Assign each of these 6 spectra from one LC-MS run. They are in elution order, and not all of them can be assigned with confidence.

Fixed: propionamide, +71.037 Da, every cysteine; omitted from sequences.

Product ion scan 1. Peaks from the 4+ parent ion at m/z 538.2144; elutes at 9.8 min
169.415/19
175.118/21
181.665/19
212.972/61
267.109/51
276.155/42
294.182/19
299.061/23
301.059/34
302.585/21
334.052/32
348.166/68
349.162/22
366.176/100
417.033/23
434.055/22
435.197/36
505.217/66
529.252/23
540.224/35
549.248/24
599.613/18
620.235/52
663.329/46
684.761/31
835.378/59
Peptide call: HEVCNQEDDCGDGSDEKK (high, 90%)
Precursor error: -1.8 ppm; Intensity explained: 53%; Source protein: Low-density lipoprotein receptor-related protein 2 (LRP2, F1N6H1)
Identified fragments:
267.11,b2
348.17,b3-H2O
366.18,b3
505.22,y9^2
540.22,b4
620.24,y11^2
663.33,y6
684.76,y12^2
835.38,y8

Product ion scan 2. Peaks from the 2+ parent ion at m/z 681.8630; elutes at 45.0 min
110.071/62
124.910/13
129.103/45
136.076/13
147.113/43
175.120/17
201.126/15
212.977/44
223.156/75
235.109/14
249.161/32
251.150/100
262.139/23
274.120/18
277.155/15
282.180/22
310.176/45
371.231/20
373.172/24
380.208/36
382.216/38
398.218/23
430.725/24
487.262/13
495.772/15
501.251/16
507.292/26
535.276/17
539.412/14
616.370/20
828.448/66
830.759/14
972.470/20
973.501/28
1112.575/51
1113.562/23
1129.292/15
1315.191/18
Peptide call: HLFHPDLLQDK (very high, 99%)
Precursor error: +1.7 ppm; Intensity explained: 56%; Source protein: Peroxisomal 2,4-dienoyl-CoA reductase [(3E)-enoyl-CoA-producing] (DECR2, Q3ZBW6)
Identified fragments:
110.07,immonium H
129.10,y1-H2O
147.11,y1
223.16,a2
251.15,b2
262.14,y2
373.17,y3-NH3
380.21,b3-H2O
398.22,b3
430.73,b7^2
487.26,b8^2
535.28,b4
616.37,y5
828.45,y7
1112.58,y9

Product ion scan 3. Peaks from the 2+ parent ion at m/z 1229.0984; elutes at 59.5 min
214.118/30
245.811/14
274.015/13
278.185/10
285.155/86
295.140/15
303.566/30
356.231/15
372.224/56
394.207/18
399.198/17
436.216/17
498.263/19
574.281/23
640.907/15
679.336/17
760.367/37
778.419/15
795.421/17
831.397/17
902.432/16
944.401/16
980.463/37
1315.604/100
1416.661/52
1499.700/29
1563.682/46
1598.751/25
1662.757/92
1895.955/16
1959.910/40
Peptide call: VNAVNPTVVM(+15.99)TPMGQAAWSDPQK (very high, 99%)
Precursor error: -0.2 ppm; Intensity explained: 75%; Source protein: L-xylulose reductase (DCXR, Q1JP75)
Identified fragments:
214.12,b2
285.16,b3
372.22,y3
399.20,int NAVN
498.26,b5
574.28,y5
679.34,b7-NH3
760.37,y6
831.40,y7
902.43,y8
980.46,y18^2
1315.60,y12
1416.66,y13
1563.68,y14
1598.75,y15-CH4SO
1662.76,y15
1959.91,y18

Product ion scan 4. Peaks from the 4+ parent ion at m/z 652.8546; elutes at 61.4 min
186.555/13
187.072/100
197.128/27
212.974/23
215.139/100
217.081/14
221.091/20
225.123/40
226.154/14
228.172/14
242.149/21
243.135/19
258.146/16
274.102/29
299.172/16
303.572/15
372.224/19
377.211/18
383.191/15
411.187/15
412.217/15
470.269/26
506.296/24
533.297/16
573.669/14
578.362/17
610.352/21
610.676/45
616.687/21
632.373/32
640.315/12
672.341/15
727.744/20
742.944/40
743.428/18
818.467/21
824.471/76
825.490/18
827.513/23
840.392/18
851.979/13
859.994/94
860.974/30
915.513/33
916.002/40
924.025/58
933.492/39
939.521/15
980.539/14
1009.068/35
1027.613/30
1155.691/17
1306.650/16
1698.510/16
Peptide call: ELGEYGLQAYTEVKTVTVRVPQK (high, 90%)
Precursor error: -0.6 ppm; Intensity explained: 56%; Source protein: Aldehyde dehydrogenase, mitochondrial (ALDH2, P20000)
Identified fragments:
187.07,int GE
197.13,int VP
215.14,a2
221.09,int YG
225.12,b2-H2O
228.17,int VK
242.15,int LQ
243.14,b2
258.15,y2-NH3
299.17,int GLQ
372.22,y3
411.19,b4-H2O
573.67,y15^3
578.36,y10^2
742.94,y13^2
824.47,y14^2
827.51,y7
859.99,y15^2
915.51,y16-NH3^2
924.03,y16^2
1009.07,y18^2
1027.61,y9

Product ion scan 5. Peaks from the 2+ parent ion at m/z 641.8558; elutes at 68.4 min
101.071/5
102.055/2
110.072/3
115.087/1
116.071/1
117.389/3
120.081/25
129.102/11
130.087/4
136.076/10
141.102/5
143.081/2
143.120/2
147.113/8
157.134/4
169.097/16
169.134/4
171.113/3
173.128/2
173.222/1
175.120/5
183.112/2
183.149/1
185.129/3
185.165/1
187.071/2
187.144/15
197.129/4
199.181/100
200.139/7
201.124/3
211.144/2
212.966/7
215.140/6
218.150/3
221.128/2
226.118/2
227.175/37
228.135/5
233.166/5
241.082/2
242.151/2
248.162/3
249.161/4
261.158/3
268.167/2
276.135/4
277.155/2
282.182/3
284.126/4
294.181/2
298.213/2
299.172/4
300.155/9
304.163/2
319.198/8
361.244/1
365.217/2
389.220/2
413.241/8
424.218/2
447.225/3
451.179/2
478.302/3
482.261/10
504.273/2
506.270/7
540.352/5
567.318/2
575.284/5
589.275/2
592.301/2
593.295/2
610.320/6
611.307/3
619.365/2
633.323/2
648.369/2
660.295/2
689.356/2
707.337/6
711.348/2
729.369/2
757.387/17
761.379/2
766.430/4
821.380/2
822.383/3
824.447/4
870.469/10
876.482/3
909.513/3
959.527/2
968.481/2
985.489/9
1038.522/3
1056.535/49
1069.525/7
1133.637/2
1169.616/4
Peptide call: IIADIFQYTAK (very high, 99%)
Precursor error: +0.1 ppm; Intensity explained: 62%; Source protein: Methylmalonyl-CoA mutase, mitochondrial (MMUT, Q9GK13)
Identified fragments:
101.07,immonium Q
120.08,immonium F
129.10,y1-H2O
130.09,y1-NH3
136.08,immonium Y
147.11,y1
157.13,int IA-CO
185.13,int IA
187.07,int AD
199.18,a2
200.14,y2-H2O
201.12,y2-NH3
218.15,y2
227.18,b2
233.17,int IF-CO
261.16,int IF
276.14,int FQ
298.21,b3
300.16,int IAD
319.20,y3
389.22,int IFQ
413.24,b4
447.23,int ADIF
482.26,y4
593.30,y5-NH3
610.32,y5
757.39,y6
870.47,y7
968.48,y8-NH3
1038.52,y9-H2O
1056.54,y9
1169.62,y10

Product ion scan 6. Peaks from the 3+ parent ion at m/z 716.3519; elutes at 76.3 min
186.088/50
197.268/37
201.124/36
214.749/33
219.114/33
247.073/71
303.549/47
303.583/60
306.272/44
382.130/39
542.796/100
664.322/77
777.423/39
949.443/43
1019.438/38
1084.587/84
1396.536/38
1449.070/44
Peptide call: GQAPLESSLDSLGDISLDSSR (low, 60%)
Identified fragments:
186.09,b2
664.32,y6
777.42,y7
949.44,y9

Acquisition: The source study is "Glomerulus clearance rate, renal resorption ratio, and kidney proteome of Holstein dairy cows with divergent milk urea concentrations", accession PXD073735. The sample material stems from Bos taurus. Sample conditions: strain: German Holstein; material: kidney cortex and medulla; medium: total mixed ration, 15% crude protein. The digesting enzyme was trypsin. The mass spectrometer used for acquisition was Q Exactive HF.